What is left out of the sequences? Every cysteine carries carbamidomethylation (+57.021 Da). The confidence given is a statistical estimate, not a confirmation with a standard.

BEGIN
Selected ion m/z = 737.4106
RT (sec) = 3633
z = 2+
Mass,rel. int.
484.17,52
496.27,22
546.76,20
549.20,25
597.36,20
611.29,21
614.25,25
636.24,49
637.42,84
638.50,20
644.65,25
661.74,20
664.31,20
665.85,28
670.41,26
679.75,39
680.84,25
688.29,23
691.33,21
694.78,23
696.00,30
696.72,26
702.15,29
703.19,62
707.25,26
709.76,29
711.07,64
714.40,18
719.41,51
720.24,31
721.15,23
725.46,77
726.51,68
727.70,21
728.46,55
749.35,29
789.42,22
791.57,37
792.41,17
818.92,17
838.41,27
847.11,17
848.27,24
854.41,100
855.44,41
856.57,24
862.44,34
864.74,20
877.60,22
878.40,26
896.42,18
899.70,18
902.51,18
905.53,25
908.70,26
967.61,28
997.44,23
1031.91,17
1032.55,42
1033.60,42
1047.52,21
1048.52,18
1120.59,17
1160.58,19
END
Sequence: TVLQGILLSSEGEK
Assignment confidence: 99%
PTMs: none
Chemical formula: C64H112N16O23
Calculated mass: 1472.8086 Da
Precursor mass error: -1.3 ppm
Cleavages seen: 7 of 13
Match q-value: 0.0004
Order taken from the database: T1-V2, G5-I6, S10-K14
Fragment assignments: 549.20 (y5), 636.24 (y6), 637.42 (y12(2+)), 725.46 (b7), 728.46 (precursor-18(2+)), 749.35 (y7), 862.44 (y8), 1032.55 (y10), 1160.58 (y11)

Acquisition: The digestion used trypsin. Fragmentation was done with CID. Fragment masses are of low resolution, good to about 0.5 m/z.